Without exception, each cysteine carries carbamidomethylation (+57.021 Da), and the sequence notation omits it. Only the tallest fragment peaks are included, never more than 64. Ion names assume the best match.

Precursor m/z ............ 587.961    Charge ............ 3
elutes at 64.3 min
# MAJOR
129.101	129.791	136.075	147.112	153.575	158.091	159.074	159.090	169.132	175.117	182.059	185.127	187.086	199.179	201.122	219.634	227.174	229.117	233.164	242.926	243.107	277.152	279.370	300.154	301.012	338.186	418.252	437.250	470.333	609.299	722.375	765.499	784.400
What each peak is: Y immonium (136.075), y1-NH3 (158.091), y1 (175.117), internal AL (185.127), a2 (201.122), b2 (229.117), internal NQ (243.107), b3 (300.154), y2 (338.186), y3 (437.250), y5 (609.299), y6 (722.375)
First choice: VEALNQDNGVLGDVYR (good)
Chemical formula: C75H120N22O27; Calculated monoisotopic mass: 1760.8693 Da; Share of listed intensity explained: 53%; Protein: Bifunctional uridylyltransferase/uridylyl-removing enzyme (glnD, A0A0K2GAR8); Residues: 471-486; Taxon: Nitrospira moscoviensis

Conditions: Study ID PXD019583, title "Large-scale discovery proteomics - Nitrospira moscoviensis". Taxonomy: Nitrospira moscoviensis. Conditions of this sample: run type: fraction series; strain: M-1; genome: NZ_CP011801.1; material: cells; medium: NOB mineral salts medium with nitrite; setting: membrane bioreactor, steady state; extract: soluble protein fraction, high pH reversed-phase fractionated; fraction: high pH fraction 8. Digest: trypsin. Data were collected on Q Exactive.